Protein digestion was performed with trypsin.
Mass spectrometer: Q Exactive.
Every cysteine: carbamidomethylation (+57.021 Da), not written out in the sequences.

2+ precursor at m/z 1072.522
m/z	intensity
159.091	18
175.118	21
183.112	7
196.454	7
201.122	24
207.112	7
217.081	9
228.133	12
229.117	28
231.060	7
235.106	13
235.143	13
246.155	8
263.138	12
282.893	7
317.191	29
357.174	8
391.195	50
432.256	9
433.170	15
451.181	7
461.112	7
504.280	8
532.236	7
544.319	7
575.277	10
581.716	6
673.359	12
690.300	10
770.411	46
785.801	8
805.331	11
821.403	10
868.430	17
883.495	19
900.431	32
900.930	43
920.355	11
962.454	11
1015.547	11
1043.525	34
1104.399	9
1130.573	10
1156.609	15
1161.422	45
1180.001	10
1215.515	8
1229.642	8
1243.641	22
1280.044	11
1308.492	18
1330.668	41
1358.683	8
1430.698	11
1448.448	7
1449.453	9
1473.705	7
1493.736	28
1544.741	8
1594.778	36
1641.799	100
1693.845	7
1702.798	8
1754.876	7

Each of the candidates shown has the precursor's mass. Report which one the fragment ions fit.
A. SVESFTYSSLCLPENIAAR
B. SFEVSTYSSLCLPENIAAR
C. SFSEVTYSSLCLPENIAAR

Answer: C (SFSEVTYSSLCLPENIAAR).

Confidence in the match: 99%
Peak assignments: y7 770.41; y12 1330.67; y14 1594.78; y9 1043.53; y3 317.19; y13 1493.74; y11 1243.64; y1 175.12; y8 883.50; y10 1156.61; b4-H2O 433.17; b2 235.11; y6 673.36; ENI internal 357.17; y2 246.16; a2 207.11; b5-H2O 532.24; y5 544.32; y15 1693.85; b4 451.18
Probable second peptide in the scan: YVQLPADEVDTQLLQDAAR, charge 2, m/z 1073.04; its peaks: b2 263.14; b3 391.20; b4 504.28; y9 1015.55; y10 1130.57; y11 1229.64; y12 1358.68; y13 1473.71; y14 1544.74; y15 1641.80; y16 1754.88